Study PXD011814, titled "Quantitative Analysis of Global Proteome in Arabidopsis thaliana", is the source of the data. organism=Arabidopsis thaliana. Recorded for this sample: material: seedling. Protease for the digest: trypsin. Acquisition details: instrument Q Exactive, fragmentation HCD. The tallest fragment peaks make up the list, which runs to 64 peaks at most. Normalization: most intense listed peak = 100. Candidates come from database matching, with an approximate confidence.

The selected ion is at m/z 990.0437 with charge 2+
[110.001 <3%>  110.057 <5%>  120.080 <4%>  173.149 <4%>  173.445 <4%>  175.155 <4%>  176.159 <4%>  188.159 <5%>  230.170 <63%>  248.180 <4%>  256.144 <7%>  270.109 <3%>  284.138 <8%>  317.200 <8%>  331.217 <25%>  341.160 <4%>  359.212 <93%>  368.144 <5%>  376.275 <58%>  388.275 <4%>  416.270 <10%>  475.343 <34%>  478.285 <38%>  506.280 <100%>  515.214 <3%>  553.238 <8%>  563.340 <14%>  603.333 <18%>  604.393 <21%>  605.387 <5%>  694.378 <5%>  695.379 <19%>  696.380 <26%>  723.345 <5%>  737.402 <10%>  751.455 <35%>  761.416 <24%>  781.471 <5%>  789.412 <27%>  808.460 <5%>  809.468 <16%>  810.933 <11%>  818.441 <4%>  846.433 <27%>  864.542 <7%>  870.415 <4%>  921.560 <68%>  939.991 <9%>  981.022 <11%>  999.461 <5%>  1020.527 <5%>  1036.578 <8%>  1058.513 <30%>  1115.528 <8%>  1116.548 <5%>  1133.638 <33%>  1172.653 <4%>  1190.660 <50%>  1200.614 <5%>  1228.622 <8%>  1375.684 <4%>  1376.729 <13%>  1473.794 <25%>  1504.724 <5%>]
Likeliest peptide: (tmt)-EFPWGPDGLFEVK(tmt)
Match confidence: fairly confident
Other candidates: none found
PTMs: a TMT 6/10/11-plex tag on the N-terminus and a TMT 6/10/11-plex tag on K13 | Elemental formula: C90[13C]8H141N17[15N]2O24 | Error: +6.2 ppm | Intensity explained: 80% | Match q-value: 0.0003 | Neutral mass: 1978.073 Da | Residues the ladder does not order: none
Labelled peaks:
120.080,immonium F
230.170,intact tag
256.144,int PW-28
270.109,int GPD
284.138,int PW
331.217,a1
341.160,int PWG
359.212,b1
376.275,y1
475.343,y2
478.285,a2
506.280,b2
553.238,int PWGPD
603.333,b3
737.402,y11^2
751.455,y4
761.416,a4
789.412,b4
810.933,y12^2
818.441,a5
846.433,b5
864.542,y5
921.560,y6
981.022,precursor-18^2
1036.578,y7
1058.513,b7
1115.528,b8
1133.638,y8
1172.653,y9-18
1190.660,y9
1228.622,b9
1375.684,b10
1376.729,y10
1473.794,y11
1504.724,b11